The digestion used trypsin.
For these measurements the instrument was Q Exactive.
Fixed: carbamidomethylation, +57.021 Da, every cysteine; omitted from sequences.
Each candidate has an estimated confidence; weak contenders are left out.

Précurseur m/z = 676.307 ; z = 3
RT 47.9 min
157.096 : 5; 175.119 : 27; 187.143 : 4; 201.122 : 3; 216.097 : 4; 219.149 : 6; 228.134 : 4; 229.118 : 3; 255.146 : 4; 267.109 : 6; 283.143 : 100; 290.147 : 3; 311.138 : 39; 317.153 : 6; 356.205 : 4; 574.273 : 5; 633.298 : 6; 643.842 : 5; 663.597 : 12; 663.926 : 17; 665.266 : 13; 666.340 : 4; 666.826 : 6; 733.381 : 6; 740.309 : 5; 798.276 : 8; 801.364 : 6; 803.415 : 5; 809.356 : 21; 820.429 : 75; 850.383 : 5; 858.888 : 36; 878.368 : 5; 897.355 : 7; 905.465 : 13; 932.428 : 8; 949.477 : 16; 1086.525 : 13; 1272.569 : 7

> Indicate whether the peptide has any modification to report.
Negative.

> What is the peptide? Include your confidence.
YFVCNAGEHEPGTFKDR
How sure: 99%
Competing matches: n/a

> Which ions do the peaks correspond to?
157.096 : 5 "unknown"; 175.119 : 27 "y1"; 187.143 : 4 "unknown"; 201.122 : 3 "unknown"; 216.097 : 4 "unknown"; 219.149 : 6 "unknown"; 228.134 : 4 "unknown"; 229.118 : 3 "unknown"; 255.146 : 4 "unknown"; 267.109 : 6 "EH internal"; 283.143 : 100 "a2"; 290.147 : 3 "y2"; 311.138 : 39 "b2"; 317.153 : 6 "unknown"; 356.205 : 4 "unknown"; 574.273 : 5 "unknown"; 633.298 : 6 "unknown"; 643.842 : 5 "unknown"; 663.597 : 12 "unknown"; 663.926 : 17 "unknown"; 665.266 : 13 "unknown"; 666.340 : 4 "unknown"; 666.826 : 6 "unknown"; 733.381 : 6 "unknown"; 740.309 : 5 "unknown"; 798.276 : 8 "unknown"; 801.364 : 6 "unknown"; 803.415 : 5 "y7-NH3"; 809.356 : 21 "y14++"; 820.429 : 75 "y7"; 850.383 : 5 "y15-NH3++"; 858.888 : 36 "y15++"; 878.368 : 5 "unknown"; 897.355 : 7 "unknown"; 905.465 : 13 "unknown"; 932.428 : 8 "y16++"; 949.477 : 16 "y8"; 1086.525 : 13 "y9"; 1272.569 : 7 "unknown"

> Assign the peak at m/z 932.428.
The m/z 932.428 peak is y16++, meaning the last 16 residues (FVCNAGEHEPGTFKDR), charge 2+.

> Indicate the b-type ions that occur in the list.
b2.

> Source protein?
NADH-quinone oxidoreductase, subunit F (nuoF, A0A0K2GHL7, Nitrospira moscoviensis), residues 79 to 95 (not unique: other genes encoding it, 1).